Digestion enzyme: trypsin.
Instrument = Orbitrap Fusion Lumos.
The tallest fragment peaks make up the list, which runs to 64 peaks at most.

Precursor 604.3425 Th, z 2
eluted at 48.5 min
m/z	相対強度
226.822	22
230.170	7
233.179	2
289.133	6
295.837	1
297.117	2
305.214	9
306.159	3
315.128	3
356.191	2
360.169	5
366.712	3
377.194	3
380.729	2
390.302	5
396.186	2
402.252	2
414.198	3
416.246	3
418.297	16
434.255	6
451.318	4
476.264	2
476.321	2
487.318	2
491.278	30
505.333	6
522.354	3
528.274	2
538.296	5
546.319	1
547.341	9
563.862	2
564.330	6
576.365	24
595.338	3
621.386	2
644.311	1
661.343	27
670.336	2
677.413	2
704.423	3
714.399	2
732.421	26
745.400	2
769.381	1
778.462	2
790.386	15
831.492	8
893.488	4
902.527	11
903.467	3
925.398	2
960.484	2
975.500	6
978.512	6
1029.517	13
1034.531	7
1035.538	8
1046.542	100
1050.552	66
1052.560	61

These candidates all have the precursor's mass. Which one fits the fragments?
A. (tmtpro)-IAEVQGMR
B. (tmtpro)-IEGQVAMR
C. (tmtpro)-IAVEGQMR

Candidate B: (tmtpro)-IEGQVAMR.

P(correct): 98%
Assignments:
y2-NH3 289.133
int(EGQ-H2O) 297.117
intact tag 305.214
y2 306.159
int(EGQ) 315.128
int(GQVA) 356.191
y3-NH3 360.169
y3 377.194
a1 390.302
int(EGQV) 414.198
b1 418.297
y4 476.264
b2 547.341
a3 576.365
parent-H2O++ 595.338
y6-NH3 644.311
y6 661.343
a4 704.423
b4 732.421
y7 790.386
b5 831.492
b6 902.527